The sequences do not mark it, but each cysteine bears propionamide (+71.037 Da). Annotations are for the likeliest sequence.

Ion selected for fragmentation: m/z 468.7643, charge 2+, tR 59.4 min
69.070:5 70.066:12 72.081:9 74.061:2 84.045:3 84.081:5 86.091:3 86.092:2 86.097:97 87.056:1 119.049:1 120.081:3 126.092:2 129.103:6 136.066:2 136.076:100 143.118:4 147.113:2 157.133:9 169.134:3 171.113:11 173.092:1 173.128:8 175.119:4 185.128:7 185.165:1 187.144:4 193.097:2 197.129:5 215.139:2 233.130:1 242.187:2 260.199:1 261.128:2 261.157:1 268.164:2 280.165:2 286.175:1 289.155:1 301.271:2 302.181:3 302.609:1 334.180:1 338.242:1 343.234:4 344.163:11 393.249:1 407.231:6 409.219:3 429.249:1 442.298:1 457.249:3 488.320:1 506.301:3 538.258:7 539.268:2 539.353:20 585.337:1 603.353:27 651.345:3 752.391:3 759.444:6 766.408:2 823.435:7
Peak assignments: 147.11 [y1]; 260.20 [y2]; 407.23 [y3]; 506.30 [y4]; 603.35 [y5]; 302.18 [y5 2+]; 766.41 [y6]; 823.44 [y7]; 171.11 [b2]; 334.18 [b3]; 129.10 [y1-H2O]; 242.19 [y2-H2O]; 343.23 [y3-CH4SO]; 539.35 [y5-CH4SO]; 759.44 [y7-CH4SO]; 143.12 [a2]; 169.13 [int PV-CO]; 197.13 [int PV]; 233.13 [int M(+15.99)L-CO]; 261.13 [int M(+15.99)L]; 344.16 [int PVM(+15.99)]; 457.25 [int PVM(+15.99)L]; 70.07 [imm(P)]; 72.08 [imm(V)]; 84.08 [imm(K-NH3)]; 86.10 [imm(L/I)]; 136.08 [imm(Y)]
Leading candidate: IGYPVM(+15.99)LK
Confidence: firm
Not ruled out: none
Monoisotopic mass: 935.5150 Da; Error: -1.0 ppm; Stretches of unproven order: none

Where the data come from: Sample conditions: method: Q Exactive HF. The protease here was trypsin. Fragmentation by HCD.